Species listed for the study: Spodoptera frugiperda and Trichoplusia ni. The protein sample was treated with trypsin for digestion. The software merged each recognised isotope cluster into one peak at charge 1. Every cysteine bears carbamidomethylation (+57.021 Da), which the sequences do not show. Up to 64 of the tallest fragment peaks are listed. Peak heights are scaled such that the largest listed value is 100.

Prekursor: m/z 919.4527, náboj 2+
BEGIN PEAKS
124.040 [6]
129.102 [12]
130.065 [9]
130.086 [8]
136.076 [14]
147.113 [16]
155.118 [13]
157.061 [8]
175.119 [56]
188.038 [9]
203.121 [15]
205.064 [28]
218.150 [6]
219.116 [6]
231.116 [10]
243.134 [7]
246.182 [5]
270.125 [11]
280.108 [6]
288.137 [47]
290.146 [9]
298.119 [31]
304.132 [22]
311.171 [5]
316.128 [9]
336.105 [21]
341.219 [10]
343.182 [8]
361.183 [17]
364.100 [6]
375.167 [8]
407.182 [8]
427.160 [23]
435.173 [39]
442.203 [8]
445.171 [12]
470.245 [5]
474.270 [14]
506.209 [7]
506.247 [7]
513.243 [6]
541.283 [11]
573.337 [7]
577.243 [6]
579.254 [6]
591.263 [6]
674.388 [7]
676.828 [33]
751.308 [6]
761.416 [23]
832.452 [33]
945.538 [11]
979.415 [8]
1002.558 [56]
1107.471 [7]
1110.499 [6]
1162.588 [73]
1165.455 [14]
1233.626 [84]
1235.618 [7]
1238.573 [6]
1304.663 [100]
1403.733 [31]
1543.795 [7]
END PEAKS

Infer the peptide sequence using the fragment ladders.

Precursor m/z 919.4527 at 2+ works out to 1836.891 Da neutral mass.

y ions: C-terminus first, starting mass water plus a proton (19.018):
y1 175.119: +156.101 = R
y2 290.146: +115.027 = D
y3 361.183: +71.037 = A
y4 474.270: +113.087 = L/I
y5 573.337: +99.067 = V
y6 674.388: +101.051 = T
y7 761.416: +87.028 = S
y8 832.452: +71.036 = A
y9 945.538: +113.086 = L/I
y10 1002.558: +57.020 = G
y11 1162.588: +160.030 = C(+57.02)
y12 1233.626: +71.038 = A
y13 1304.663: +71.037 = A
y14 1403.733: +99.070 = V
Difference between MH+ and the last y ion: 434.17 = a gap, left open

b ladder, read from the N-terminal end, beginning with a proton (1.007):
b2 231.116: +230.109 = perhaps E + T, or M + V (order unknown)
b3 288.137: +57.021 = G
b4 435.173: +147.036 = M(+15.99)

Combined: <230.109>GM[+15.9949]VAACGLASTVLADR. These steps give only the mass of each gap. Leu and Ile weigh the same, so both are written L.

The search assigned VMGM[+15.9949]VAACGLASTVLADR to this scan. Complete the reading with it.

- VM: calculated 230.109, observed 230.109
Total: 1836.890 Da calculated, 1836.891 Da from the precursor.

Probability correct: 90%
Other contenders: VM[+15.9949]GMVAACGLASTVLADR (5%)
Peaks accounted for (top candidate): y13 1304.663, y12 1233.626, y11 1162.588, y1 175.119, y10 1002.558, b3 288.137, b4 435.173, y8 832.452, y14 1403.733, internal GM[+15.9949] 205.064, y7 761.416, internal GM[+15.9949]V 304.132, internal MGM[+15.9949] 336.105, y3 361.183, a2 203.121, y4 474.270, b3-H2O 270.125, y9 945.538, b6-CH4SO 541.283, b2 231.116, y2 290.146, internal GM[+15.9949]VA 375.167, a4 407.182, y6 674.388, y16-CH4SO 1543.795, y5 573.337, b5-CH4SO 470.245